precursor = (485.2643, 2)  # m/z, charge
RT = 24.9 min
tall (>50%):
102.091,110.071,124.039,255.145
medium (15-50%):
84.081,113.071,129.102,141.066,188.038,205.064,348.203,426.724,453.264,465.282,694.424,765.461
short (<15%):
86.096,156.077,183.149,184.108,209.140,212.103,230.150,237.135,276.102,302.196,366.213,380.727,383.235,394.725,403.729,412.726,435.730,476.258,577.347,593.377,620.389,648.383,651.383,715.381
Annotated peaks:
  84.081 Imm-K-17
  86.096 Imm-L/I
  110.071 Imm-H
  141.066 b2-64
  205.064 b2
  212.103 b3-64
  230.150 int(TK)
  237.135 y2-18
  255.145 y2
  276.102 b3
  348.203 int(PLH)
  383.235 y7^2+
  426.724 b8^2+
  453.264 parent-64^2+
  465.282 y4
  476.258 parent-18^2+
  593.377 y5
  651.383 b7-64
  694.424 y6
  715.381 b7
  765.461 y7
Assignment: GM[Oxidation]ATKPLHV - 0.99
Calculated mass: 968.5113 Da
Matched intensity: 60%
Bond coverage: 6 of 8
Measured neutral mass: 968.514 Da

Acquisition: Material from Homo sapiens was analysed. The sample: run type: fraction series; strain: SK-N-MC expressing HLA-A*02:01; material: cells; health: Ewing sarcoma; treatment: interferon gamma; dose: 100 IU/mL; time: 24 h; extract: HLA class I peptides (bb7.2 immunoprecipitation); fraction: 4. No enzymatic digestion preceded the measurement of these peptides. Run on Orbitrap Fusion, fragmented with HCD.